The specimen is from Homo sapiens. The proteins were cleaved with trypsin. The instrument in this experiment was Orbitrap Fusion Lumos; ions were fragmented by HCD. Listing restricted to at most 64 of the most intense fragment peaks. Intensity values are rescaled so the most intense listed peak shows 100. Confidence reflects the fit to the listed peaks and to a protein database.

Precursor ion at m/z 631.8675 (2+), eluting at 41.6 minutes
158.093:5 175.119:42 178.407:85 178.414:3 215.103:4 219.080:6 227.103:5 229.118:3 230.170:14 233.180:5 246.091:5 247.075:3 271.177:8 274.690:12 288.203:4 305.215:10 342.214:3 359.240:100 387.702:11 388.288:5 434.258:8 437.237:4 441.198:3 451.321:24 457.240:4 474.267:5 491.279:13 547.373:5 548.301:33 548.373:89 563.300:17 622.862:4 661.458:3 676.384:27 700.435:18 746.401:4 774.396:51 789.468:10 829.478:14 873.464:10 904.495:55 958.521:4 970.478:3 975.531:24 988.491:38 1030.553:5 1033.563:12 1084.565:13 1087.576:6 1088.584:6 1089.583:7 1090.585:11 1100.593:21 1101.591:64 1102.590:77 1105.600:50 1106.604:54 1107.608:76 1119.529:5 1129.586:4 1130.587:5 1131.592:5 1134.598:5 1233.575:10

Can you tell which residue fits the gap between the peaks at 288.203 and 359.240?
A difference of 71.037 is observed; it matches alanine (A), residue mass 71.037.

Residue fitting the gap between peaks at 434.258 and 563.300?
The spacing comes out at 129.042. That corresponds to glutamate (E), residue mass 129.043.

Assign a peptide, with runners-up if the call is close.
[TMTpro]-EELIDAIR (85%); or [TMTpro]-EEIIDAIR (15%)

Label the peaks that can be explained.
y1-NH3 = 158.093, y1 = 175.119, y2-NH3 = 271.177, y2 = 288.203, whole tag = 305.215, y3-NH3 = 342.214, y3 = 359.240, b1 = 434.258, y4-NH3 = 457.240, y4 = 474.267, b2 = 563.300, precursor-H2O(2+) = 622.862, b3 = 676.384, y6 = 700.435, b4 = 789.468, y7 = 829.478, b5 = 904.495, b6 = 975.531
Probably mixed in: [TMTpro]-GEGPEVDMNLPK[TMTpro] (3+), giving y1 = 451.321, b2 = 491.279, b3 = 548.301, y2 = 548.373, y3 = 661.458, b5 = 774.396, b6 = 873.464, b7 = 988.491, b8 = 1119.529, b9 = 1233.575